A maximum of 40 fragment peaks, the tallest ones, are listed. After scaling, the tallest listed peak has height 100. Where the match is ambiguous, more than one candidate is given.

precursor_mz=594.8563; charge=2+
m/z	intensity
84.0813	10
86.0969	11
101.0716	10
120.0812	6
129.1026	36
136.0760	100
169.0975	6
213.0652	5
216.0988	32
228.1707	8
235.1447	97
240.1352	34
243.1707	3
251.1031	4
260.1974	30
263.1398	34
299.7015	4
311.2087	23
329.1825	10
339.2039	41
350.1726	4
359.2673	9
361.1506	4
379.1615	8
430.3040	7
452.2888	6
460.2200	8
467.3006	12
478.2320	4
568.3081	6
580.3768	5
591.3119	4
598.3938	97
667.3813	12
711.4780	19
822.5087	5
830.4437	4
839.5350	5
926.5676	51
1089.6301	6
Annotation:
Imm-Y 136.0760
y6 598.3938
a2 235.1447
y9 926.5676
internal-QIP 339.2039
internal-PAA 240.1352
b2 263.1398
internal-SQ 216.0988
y2 260.1974
y7 711.4780
internal-PAAVK 467.3006
Imm-L/I 86.0969
Imm-K-NH3 84.0813
internal-SQI 329.1825
Imm-Q 101.0716
y3 359.2673
internal-YSQ 379.1615
internal-VK 228.1707
b4-H2O 460.2200
y4 430.3040
y10 1089.6301
internal-PA 169.0975
y8-NH3 822.5087
y8 839.5350
b4 478.2320
b5 591.3119
internal-YS 251.1031
b3 350.1726
y6 2+ 299.7015
internal-YSQ-H2O 361.1506
b8 830.4437
y2-NH3 243.1707
Proposed peptides:
1. VYSQIPAAVKL (almost certain, 99%)
Mods: none; Chemical formula: C56H93N13O15; Theoretical neutral mass: 1187.6914 Da; Mass error: +5.6 ppm; Matched intensity: 87%; Bonds covered: 8 of 10; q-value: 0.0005; Protein: E3 ubiquitin-protein ligase UBR5 (UBR5, O95071); Location: 1809-1819; Observed mass: 1187.698 Da; Order taken from the database: P6-A7, K10-L11

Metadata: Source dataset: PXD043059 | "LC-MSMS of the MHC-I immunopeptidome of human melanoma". Sample source (organism): Homo sapiens. The sample: extract: MHC class I immunoprecipitated peptides. Peptides analyzed as is, no protease digest. Instrument: orbitrap.